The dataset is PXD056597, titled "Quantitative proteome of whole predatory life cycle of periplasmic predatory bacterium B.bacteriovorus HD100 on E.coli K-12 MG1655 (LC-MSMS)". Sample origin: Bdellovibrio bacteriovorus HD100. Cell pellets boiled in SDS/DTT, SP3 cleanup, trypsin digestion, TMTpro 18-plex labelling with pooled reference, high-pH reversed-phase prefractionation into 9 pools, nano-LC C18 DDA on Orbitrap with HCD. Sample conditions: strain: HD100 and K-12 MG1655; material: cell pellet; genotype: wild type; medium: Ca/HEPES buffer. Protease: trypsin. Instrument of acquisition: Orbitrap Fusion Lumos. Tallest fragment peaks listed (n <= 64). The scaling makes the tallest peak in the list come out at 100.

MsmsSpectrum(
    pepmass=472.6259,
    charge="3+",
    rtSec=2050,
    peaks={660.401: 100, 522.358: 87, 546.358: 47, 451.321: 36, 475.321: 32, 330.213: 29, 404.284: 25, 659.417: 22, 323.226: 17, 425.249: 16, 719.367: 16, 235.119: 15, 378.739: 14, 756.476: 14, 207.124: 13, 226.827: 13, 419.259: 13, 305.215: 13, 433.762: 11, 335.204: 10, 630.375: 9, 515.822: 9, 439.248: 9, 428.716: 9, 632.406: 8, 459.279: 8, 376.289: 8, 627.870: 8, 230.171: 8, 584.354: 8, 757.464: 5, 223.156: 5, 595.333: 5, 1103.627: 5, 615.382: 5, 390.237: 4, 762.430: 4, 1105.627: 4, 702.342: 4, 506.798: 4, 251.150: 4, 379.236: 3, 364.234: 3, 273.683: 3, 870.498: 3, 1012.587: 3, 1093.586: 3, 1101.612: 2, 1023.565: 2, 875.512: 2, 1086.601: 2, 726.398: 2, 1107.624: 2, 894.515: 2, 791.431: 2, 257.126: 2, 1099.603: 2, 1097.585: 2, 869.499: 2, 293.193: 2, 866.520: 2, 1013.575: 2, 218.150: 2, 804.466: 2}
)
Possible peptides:
  (+304.21)-VAANPHAK(+304.21) [99%]
PTMs: a TMTpro tag on the N-terminus and a TMTpro tag on K8; Intensity explained: 67%; Bond coverage: 7 of 7; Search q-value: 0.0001; Protein match: 3,4-dihydroxy-2-butanone 4-phosphate synthase (ribA, Q6MIV8); Order not shown by the fragments: none
Annotated peaks: 451.321 (y1 +K(+304.21)), 522.358 (y2 +A), 659.417 (y3 +H), 330.213 (y3(2+)), 756.476 (y4 +P), 378.739 (y4(2+)), 1012.587 (y7 +AAN), 506.798 (y7(2+)), 404.284 (b1 +(+304.21)-V), 475.321 (b2 +A), 546.358 (b3 +A), 660.401 (b4 +N), 894.515 (b6 +PH), 439.248 (b6-17(2+)), 376.289 (a1), 632.406 (a4), 866.520 (a6), 207.124 (int(PH-28)), 235.119 (int(PH)), 257.126 (int(AAN)), 305.215 (tag ion)